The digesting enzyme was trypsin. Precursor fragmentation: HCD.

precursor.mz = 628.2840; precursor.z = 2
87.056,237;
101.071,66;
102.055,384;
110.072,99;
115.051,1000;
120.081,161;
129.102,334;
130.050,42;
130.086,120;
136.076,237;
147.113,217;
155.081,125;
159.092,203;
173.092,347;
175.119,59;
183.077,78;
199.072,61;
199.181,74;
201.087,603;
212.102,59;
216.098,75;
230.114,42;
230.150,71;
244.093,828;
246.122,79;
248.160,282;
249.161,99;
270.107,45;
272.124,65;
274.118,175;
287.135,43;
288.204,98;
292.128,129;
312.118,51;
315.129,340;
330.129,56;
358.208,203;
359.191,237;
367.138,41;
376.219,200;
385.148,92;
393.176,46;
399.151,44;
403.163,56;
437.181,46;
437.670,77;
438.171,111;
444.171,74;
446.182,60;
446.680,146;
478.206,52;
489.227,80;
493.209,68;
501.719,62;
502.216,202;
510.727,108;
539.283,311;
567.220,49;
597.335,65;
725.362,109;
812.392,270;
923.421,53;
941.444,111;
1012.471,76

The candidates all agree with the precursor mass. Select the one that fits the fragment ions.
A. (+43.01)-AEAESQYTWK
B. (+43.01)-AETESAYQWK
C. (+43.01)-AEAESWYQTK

Answer: C

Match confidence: very high
Peak annotations:
87.056	a1
101.071	imm. Q
102.055	imm. E
115.051	b1
129.102	y1-18
130.086	y1-17
136.076	imm. Y
147.113	y1
159.092	imm. W
173.092	internal EA-28
183.077	internal EA-18
201.087	internal EA
212.102	internal QT-18
216.098	a2
230.114	internal QT
230.150	y2-18
244.093	b2
246.122	internal SW-28
248.160	y2
274.118	internal SW
287.135	a3
292.128	internal YQ
312.118	internal EAE-18
315.129	b3
330.129	internal EAE
358.208	y3-18
359.191	y3-17
376.219	y3
385.148	internal ESW-18
393.176	internal YQT
403.163	internal ESW
437.181	internal SWY
444.171	b4
478.206	internal WYQ
539.283	y4
725.362	y5
812.392	y6
923.421	y7-18
941.444	y7
1012.471	y8